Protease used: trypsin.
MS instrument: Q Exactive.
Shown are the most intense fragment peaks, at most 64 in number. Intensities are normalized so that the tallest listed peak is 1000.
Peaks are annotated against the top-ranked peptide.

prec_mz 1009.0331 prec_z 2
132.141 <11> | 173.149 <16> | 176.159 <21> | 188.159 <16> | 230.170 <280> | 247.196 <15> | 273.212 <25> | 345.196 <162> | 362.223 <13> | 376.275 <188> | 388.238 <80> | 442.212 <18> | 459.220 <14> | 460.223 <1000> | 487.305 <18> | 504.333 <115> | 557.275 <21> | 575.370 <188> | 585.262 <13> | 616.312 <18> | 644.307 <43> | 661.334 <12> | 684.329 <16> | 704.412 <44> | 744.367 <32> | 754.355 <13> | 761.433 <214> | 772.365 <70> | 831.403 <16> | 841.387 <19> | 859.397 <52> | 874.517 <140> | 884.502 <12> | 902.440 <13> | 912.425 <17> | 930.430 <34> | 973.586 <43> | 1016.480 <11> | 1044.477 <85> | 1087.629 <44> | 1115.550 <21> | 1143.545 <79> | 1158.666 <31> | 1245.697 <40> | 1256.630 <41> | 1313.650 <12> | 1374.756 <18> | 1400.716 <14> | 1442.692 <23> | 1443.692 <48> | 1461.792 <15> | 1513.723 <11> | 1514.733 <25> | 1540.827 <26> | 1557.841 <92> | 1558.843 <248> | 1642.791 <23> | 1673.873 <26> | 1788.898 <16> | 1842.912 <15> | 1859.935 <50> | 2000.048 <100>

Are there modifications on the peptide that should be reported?
The answer is yes: a TMT 6/10/11-plex tag on the N-terminus and a TMT 6/10/11-plex tag on K15.

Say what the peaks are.
cleaved tag 230.17
b1 345.20
y1 376.28
b2-H2O 442.21
b2 460.22
y2 504.33
b3 557.28
y3 575.37
internal PSQSAN 585.26
a4 616.31
b4 644.31
y4 704.41
a5 744.37
b5-H2O 754.36
y5 761.43
b5 772.37
a6 831.40
b6-H2O 841.39
b6 859.40
y6 874.52
a7 902.44
b7-H2O 912.43
b7 930.43
y7 973.59
a8 1016.48
b8 1044.48
y8 1087.63
a9 1115.55
b9 1143.55
y9 1158.67
y10 1245.70
b10 1256.63
b11 1313.65
b12 1442.69
b13 1513.72
y13 1557.84

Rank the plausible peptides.
(+229.16)-DDPSQSANVLGEAQK(+229.16)
Certainty: secure
Other contenders: n/a

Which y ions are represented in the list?
y1, y2, y3, y4, y5, y6, y7, y8, y9, y10 and y13.

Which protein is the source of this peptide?
Immunoglobulin G-binding protein A (spa, P38507), residues 70 to 84 (not unique: other genes encoding it, 20).